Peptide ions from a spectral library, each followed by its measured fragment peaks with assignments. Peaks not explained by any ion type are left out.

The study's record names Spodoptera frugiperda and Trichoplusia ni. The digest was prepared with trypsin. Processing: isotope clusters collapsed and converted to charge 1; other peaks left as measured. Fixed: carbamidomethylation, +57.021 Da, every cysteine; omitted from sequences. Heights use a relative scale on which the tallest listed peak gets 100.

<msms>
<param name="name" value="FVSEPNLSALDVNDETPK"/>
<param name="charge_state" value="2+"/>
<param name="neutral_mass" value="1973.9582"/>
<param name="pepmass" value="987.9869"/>
<peaks>
<peak m_z="120.081" I="39" ann="immonium F"/>
<peak m_z="212.103" I="39" ann="internal PN"/>
<peak m_z="219.149" I="50" ann="a2"/>
<peak m_z="244.166" I="60" ann="y2"/>
<peak m_z="247.145" I="34" ann="b2"/>
<peak m_z="316.166" I="11" ann="b3-H2O"/>
<peak m_z="325.188" I="17" ann="internal PNL"/>
<peak m_z="345.213" I="11" ann="y3"/>
<peak m_z="802.399" I="17" ann="y7"/>
<peak m_z="917.421" I="14" ann="y8"/>
<peak m_z="1101.541" I="28" ann="y10"/>
<peak m_z="1301.660" I="14" ann="y12"/>
<peak m_z="1512.759" I="100" ann="y14"/>
</peaks>
</msms>
Probability: 99%

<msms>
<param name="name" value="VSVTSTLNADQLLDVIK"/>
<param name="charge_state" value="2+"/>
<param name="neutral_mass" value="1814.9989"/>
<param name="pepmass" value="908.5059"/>
<peaks>
<peak m_z="147.113" I="12" ann="y1"/>
<peak m_z="159.113" I="9" ann="a2"/>
<peak m_z="187.108" I="32" ann="b2"/>
<peak m_z="201.124" I="13" ann="internal VT"/>
<peak m_z="260.196" I="14" ann="y2"/>
<peak m_z="268.166" I="31" ann="b3-H2O"/>
<peak m_z="270.145" I="14" ann="internal SVT-H2O"/>
<peak m_z="288.155" I="11" ann="internal SVT"/>
<peak m_z="387.223" I="10" ann="b4"/>
<peak m_z="474.292" I="15" ann="y4"/>
<peak m_z="943.554" I="26" ann="y8"/>
<peak m_z="1014.586" I="15" ann="y9"/>
<peak m_z="1128.621" I="100" ann="y10"/>
<peak m_z="1342.766" I="13" ann="y12"/>
<peak m_z="1429.767" I="24" ann="y13"/>
<peak m_z="1530.847" I="10" ann="y14"/>
</peaks>
</msms>
Probability: 99%